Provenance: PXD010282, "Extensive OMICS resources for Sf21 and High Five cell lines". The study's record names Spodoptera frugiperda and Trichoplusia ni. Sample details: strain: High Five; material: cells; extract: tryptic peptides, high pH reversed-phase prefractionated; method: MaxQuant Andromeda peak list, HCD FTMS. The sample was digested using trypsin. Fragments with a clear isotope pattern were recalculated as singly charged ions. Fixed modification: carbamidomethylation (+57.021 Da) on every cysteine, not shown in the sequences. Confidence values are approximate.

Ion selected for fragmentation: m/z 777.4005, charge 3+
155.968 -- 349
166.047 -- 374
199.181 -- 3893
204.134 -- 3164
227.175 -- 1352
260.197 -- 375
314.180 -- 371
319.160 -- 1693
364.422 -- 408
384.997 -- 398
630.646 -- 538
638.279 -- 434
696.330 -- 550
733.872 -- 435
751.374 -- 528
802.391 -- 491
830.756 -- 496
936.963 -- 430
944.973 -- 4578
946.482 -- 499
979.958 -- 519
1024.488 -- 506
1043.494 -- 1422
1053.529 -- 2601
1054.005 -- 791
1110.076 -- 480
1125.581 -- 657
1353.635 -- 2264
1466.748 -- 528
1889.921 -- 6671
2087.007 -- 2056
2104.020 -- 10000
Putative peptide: LLGGTPTSHIGGDAENRHQEIK [probable]
Modifications: none | Molecular formula: C98H160N32O34 | Error: +0.9 ppm | Share of listed intensity explained: 60% | Backbone bonds with an ion: 7 of 21 | Source protein: Nucleolin-like (LOC113493677, A0A7E5VGX7) | Position in protein: 236-257 | Stretches of unproven order: G3-T5, P6-S8, G11-A14, E15-E20, I21-K22
Fragment assignments: a2 (199.181); b2 (227.175); y2 (260.197); y13²⁺ (733.872); y14²⁺ (802.391); y17²⁺ (944.973); y20-H2O²⁺ (1043.494); y8 (1053.529); y12 (1353.635); y13 (1466.748); y20-NH3 (2087.007); y20 (2104.020)